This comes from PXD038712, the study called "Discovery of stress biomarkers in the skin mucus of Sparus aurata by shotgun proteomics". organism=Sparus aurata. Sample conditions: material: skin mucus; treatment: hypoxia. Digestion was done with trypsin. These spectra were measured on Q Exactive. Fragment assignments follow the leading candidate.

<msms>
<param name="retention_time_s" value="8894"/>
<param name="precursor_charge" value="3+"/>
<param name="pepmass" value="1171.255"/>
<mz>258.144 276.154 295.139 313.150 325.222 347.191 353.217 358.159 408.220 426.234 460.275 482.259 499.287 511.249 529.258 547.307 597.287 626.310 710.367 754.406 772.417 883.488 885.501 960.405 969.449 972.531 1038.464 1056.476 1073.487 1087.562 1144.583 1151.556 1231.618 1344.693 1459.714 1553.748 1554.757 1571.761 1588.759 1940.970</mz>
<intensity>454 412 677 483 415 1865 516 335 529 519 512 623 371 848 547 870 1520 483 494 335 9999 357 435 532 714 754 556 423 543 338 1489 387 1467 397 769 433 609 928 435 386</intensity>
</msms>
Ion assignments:
276.15	y_2 +EK
347.19	y_3 +A
460.28	y_4 +I
547.31	y_5 +S
772.42	y_7 +PQ
885.50	y_8 +I
972.53	y_9 +S
1087.56	y_10 +D
1144.58	y_11 +G
1231.62	y_12 +S
1344.69	y_13 +L
1459.71	y_14 +D
1588.76	y_15 +E
1940.97	y_19
529.26	b_5
960.41	b_9
1073.49	b_10 +L
1571.76	b_15
258.14	y_2-H2O
754.41	y_7-H2O
511.25	b_5-H2O
1553.75	b_15-H2O
295.14	internal PQS-H2O
313.15	internal PQS
353.22	internal LPAA
358.16	internal LED
426.23	internal SIPQ
482.26	internal PAALE
597.29	internal PAALED
626.31	internal PQSIAE
1554.76	b_15-H2O isotope
Assignment: EATNLC[Carbamidomethyl]N[Deamidated]GVLASLNLPAALEDLSGDSIPQSIAEK
How sure: 0.95
Modified residues: carbamidomethylation on C6 and deamidation on N7
Elemental formula: C149H247N39O56S
Backbone bonds with an ion: 17 of 33
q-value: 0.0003
Source protein: Programmed cell death 6-interacting protein (pdcd6ip, A0A671U1Q6)
Neutral mass: 3510.743 Da
Stretches of unproven order: E1-L5, C6-V9, A11-L15, P16-L19, P28-Q29, E33-K34